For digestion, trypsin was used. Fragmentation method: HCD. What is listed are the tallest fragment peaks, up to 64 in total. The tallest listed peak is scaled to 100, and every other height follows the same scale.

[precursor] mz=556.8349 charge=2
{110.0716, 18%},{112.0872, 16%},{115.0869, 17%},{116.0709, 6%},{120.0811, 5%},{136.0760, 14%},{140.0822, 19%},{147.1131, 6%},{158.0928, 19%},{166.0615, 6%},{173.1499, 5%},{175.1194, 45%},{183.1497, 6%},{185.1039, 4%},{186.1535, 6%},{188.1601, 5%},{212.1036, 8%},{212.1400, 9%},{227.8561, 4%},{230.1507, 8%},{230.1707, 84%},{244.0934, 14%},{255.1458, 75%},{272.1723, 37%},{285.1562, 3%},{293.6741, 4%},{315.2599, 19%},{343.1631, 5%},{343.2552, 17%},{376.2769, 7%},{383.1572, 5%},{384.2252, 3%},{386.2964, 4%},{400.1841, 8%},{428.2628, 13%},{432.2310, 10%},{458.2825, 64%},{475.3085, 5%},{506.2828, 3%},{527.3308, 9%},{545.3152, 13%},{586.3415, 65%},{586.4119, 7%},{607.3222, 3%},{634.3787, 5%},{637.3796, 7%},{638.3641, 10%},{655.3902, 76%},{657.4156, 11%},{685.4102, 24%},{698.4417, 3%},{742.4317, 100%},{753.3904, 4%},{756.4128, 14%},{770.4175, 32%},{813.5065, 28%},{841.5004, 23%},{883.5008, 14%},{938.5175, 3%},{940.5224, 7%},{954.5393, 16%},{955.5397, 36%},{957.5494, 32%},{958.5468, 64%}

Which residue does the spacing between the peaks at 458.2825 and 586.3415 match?
Gap: 128.0590 | Match: glutamine (Q) | Residue mass: 128.0586

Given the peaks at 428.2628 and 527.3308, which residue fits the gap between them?
Measured gap 99.0680 versus residue mass 99.0684: a match to valine (V).

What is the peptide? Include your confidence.
[+229.1629]-IDQVGVPR
Match probability: 0.99

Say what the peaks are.
175.1194 → y1
272.1723 → y2
428.2628 → y4
527.3308 → y5
655.3902 → y6
770.4175 → y7
343.2552 → b1
458.2825 → b2
586.3415 → b3
685.4102 → b4
742.4317 → b5
841.5004 → b6
158.0928 → y1-NH3
255.1458 → y2-NH3
638.3641 → y6-NH3
753.3904 → y7-NH3
315.2599 → a1
657.4156 → a4
813.5065 → a6
244.0934 → int(DQ)
285.1562 → int(QVG)
343.1631 → int(DQV)
384.2252 → int(QVGV)
400.1841 → int(DQVG)
112.0872 → imm R-NH3
230.1707 → cleaved tag

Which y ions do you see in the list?
y1, y2, y4, y5, y6 and y7.

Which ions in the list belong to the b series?
b1, b2, b3, b4, b5 and b6.